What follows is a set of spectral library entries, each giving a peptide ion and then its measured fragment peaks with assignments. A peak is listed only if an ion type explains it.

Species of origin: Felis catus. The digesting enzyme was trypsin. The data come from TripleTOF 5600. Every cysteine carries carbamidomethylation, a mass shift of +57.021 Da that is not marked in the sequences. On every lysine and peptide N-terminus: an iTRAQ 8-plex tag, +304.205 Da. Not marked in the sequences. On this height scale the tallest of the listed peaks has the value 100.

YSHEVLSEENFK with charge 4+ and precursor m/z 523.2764
102.06 [11] (imm(E))
110.07 [29] (imm(H))
136.08 [13] (imm(Y))
346.12 [4] (internal-SEE)
440.28 [5] (a(1))
451.32 [100] (y(1))
468.28 [25] (b(1))
527.31 [6] (a(2))
537.29 [13] (b(2)-H2O)
555.30 [40] (b(2))
560.81 [9] (b(7)++)
598.38 [19] (y(2))
664.37 [13] (a(3))
674.36 [8] (b(3)-H2O)
692.37 [26] (b(3))
793.41 [13] (a(4))
821.41 [86] (b(4))
892.48 [12] (a(5))
920.48 [42] (b(5))
1033.56 [13] (b(6))
1102.60 [15] (b(7)-H2O)
Confidence: 0.99

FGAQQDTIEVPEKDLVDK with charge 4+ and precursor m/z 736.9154
101.07 [9] (imm(Q))
305.21 [42] (tag ion)
424.29 [16] (a(1))
451.32 [82] (y(1))
452.28 [100] (b(1))
509.30 [79] (b(2))
552.35 [30] (a(3))
566.35 [37] (y(2))
580.34 [97] (b(3))
665.42 [27] (y(3))
680.41 [10] (a(4))
708.40 [77] (b(4))
778.49 [19] (y(4))
836.47 [18] (b(5))
893.53 [11] (y(5))
951.49 [49] (b(6))
1034.52 [8] (b(7)-H2O)
1052.53 [33] (b(7))
1247.68 [15] (b(17)++)
1294.65 [10] (b(9))
1551.93 [78] (y(8))
Confidence: 0.99

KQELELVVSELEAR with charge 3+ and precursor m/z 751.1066
158.09 [14] (y(1)-NH3)
175.12 [72] (y(1))
246.16 [70] (y(2))
305.21 [25] (tag ion)
330.16 [14] (internal-SEL)
369.26 [31] (b(1)++)
488.29 [35] (y(4))
497.81 [50] (b(3)++)
704.34 [44] (y(6))
724.95 [40] (b(7)++)
803.44 [60] (y(7))
865.57 [21] (b(2))
902.50 [54] (y(8))
994.59 [12] (b(12)-H2O++)
1003.59 [12] (b(12)++)
1015.59 [62] (y(9))
1107.69 [27] (b(4))
1144.61 [32] (y(10))
1208.75 [14] (a(5))
1236.74 [100] (b(5))
1257.72 [13] (y(11))
1349.82 [68] (b(6))
1386.76 [14] (y(12))
1547.96 [16] (b(8))
1634.99 [13] (b(9))
Confidence: 0.99

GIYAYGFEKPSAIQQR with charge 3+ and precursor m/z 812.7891
136.08 [25] (imm(Y))
175.12 [12] (y(1))
305.21 [16] (tag ion)
362.23 [44] (b(1))
431.24 [8] (y(3))
447.32 [16] (a(2))
475.32 [26] (b(2))
544.32 [5] (y(4))
610.38 [8] (a(3))
638.38 [19] (b(3))
709.41 [21] (b(4))
799.44 [67] (y(7))
864.48 [4] (y(12)++)
872.50 [10] (b(5))
929.50 [11] (b(6))
1029.56 [5] (y(15)-NH3++)
1205.60 [5] (b(8))
1231.74 [6] (y(8))
1507.87 [4] (y(10))
1637.91 [14] (b(9))
2436.34 [100] (prec)
Confidence: 0.99